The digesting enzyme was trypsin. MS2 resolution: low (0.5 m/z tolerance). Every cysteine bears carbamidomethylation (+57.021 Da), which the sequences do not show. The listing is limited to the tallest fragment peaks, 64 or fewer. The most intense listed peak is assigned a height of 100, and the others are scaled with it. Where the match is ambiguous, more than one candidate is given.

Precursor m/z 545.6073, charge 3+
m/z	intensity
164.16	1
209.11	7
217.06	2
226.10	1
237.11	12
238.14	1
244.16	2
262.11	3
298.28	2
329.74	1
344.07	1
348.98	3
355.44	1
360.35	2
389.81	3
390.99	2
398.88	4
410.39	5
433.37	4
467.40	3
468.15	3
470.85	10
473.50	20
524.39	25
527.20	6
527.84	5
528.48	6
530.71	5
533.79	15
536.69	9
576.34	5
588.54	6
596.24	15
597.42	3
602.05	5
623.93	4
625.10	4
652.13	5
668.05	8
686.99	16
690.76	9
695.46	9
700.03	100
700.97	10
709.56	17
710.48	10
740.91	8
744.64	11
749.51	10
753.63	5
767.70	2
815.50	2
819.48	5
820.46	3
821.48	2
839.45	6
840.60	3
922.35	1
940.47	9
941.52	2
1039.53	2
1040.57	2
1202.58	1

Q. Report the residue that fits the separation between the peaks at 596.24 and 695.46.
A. The gap equals 99.22 and corresponds to valine (V), which has a residue mass of 99.07.

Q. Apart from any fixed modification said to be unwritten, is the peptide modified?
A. Yes, namely oxidation on M10 and a heavy SILAC label on K14.

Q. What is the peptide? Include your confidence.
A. HVPVYVTEDM[Oxidation]VGHK[Label:13C(6)15N(2)]
Match confidence: very strong, 99%
Could also be: nothing close

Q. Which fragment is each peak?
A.
- a2, 209.11
- b2, 237.11
- y5^2, 298.28
- b7-18^2, 389.81
- b7^2, 398.88
- b4, 433.37
- y8^2, 470.85
- b5, 596.24
- b5 isotope, 597.42
- y10^2, 602.05
- b6, 695.46
- y12^2, 700.03
- y13^2, 749.51
- y7, 839.45
- y7 isotope, 840.60
- y8, 940.47
- y8 isotope, 941.52
- y9, 1039.53
- b9, 1040.57
- y10, 1202.58